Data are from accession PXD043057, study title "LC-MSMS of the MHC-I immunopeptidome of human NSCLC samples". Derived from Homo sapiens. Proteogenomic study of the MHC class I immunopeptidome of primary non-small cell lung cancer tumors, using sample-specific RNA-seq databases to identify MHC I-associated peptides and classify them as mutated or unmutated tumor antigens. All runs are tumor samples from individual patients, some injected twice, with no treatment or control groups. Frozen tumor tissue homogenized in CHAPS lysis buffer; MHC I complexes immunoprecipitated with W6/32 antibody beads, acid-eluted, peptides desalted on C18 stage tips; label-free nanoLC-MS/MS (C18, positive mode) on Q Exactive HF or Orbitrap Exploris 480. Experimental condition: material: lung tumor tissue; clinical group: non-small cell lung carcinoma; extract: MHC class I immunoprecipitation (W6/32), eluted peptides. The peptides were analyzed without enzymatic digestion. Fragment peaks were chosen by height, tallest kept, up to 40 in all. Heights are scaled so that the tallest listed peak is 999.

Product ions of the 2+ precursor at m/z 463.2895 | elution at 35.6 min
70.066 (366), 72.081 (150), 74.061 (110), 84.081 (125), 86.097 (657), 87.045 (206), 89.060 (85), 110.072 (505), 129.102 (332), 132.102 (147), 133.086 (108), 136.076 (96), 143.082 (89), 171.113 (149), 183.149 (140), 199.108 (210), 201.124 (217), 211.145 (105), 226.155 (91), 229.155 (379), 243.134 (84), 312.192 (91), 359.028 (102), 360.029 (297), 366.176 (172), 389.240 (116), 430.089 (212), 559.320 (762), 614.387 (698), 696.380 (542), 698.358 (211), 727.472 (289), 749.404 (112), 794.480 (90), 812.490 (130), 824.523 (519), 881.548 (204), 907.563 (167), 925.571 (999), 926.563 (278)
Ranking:
1) TPLPKKEL, 99%
Modified residues: none | Formula: C43H76N10O12 | Backbone bonds with an ion: 5 of 7 | Order taken from the database: P4-K5, K6-E7
Matched peaks:
* 70.066 = immonium P
* 74.061 = a1
* 84.081 = immonium K-NH3
* 86.097 = immonium L/I
* 132.102 = y1
* 171.113 = a2
* 199.108 = b2
* 243.134 = y2-H2O
* 312.192 = b3
* 389.240 = y3
* 614.387 = y5
* 727.472 = y6
* 794.480 = b7
* 824.523 = y7
* 925.571 = parent